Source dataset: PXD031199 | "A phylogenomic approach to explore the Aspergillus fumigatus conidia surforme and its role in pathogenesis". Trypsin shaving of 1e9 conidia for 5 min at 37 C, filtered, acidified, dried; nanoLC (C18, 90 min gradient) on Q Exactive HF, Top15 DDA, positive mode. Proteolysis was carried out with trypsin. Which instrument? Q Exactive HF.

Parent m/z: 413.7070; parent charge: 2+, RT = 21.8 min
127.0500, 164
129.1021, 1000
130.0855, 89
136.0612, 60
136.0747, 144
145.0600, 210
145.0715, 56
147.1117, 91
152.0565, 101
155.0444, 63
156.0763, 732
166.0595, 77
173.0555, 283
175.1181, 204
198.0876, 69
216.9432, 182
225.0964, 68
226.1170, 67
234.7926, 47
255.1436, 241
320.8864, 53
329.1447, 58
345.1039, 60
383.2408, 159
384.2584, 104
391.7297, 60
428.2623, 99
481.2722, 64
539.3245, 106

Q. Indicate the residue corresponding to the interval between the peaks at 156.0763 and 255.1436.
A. The difference is 99.0673, which corresponds to valine (V), residue mass 99.0684.

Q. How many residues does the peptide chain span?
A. 8 amino acid residues.

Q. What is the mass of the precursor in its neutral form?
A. First m/z − 1.00728, then × 2: 825.399 Da.

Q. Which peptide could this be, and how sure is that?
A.
1. DGDGVKVH (confident)

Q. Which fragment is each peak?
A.
y1	156.0763
b2	173.0555
y2	255.1436
a2	145.0600
y3	383.2408
y5	539.3245
internal-GVKV	384.2584
b2-H2O	155.0444
b4	345.1039
internal-GDGV	329.1447

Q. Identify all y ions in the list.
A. y1, y2, y3 and y5.

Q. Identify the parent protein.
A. Cytosolic Cu/Zn superoxide dismutase, putative (CNMCM8927_001907, A0AAN6BKR6, Aspergillus lentulus), residues 66 to 73; it is shared, with other genes numbering 3.